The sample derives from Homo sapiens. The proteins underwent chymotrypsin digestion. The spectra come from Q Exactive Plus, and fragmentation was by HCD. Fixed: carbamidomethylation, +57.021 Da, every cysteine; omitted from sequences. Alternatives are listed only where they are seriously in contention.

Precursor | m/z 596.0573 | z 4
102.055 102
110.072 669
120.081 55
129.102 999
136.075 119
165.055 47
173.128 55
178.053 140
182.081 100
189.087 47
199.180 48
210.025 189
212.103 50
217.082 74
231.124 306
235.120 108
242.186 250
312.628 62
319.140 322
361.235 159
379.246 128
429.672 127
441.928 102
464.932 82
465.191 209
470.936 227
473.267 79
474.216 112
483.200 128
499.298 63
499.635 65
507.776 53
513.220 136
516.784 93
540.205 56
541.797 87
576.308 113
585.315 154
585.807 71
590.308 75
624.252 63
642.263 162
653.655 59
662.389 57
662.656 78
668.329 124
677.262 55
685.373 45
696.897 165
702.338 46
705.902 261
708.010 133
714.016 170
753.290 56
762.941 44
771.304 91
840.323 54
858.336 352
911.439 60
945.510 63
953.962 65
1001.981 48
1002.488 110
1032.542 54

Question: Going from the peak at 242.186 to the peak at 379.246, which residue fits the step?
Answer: The gap equals 137.060 and corresponds to histidine (H), which has a residue mass of 137.059.

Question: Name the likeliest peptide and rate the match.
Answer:
1) LKHPNIVRLHDSISEEGHHY [firm]

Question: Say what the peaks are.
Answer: imm E (102.06); imm H (110.07); imm Y (136.08); y1 (182.08); internal SE-CO (189.09); internal PN (212.10); internal SE (217.08); internal HP (235.12); b2 (242.19); y5-H2O++ (312.63); y2 (319.14); b3-H2O (361.24); b3 (379.25); y7++ (429.67); b11+++ (441.93); b12+++ (470.94); y4 (513.22); y5-H2O (624.25); y5 (642.26); b11++ (662.39); y17+++ (668.33); b12-H2O++ (696.90); b12++ (705.90); y18+++ (714.02); y6-H2O (753.29); y6 (771.30); y7-H2O (840.32); y7 (858.34); y17++ (1001.98); y17++ isotope (1002.49)

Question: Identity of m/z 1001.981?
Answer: m/z 1001.981 represents y17++, namely the last 17 residues (PNIVRLHDSISEEGHHY), charge 2+.

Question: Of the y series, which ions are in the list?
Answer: y1, y2, y4, y5, y6, y7, y17 and y18.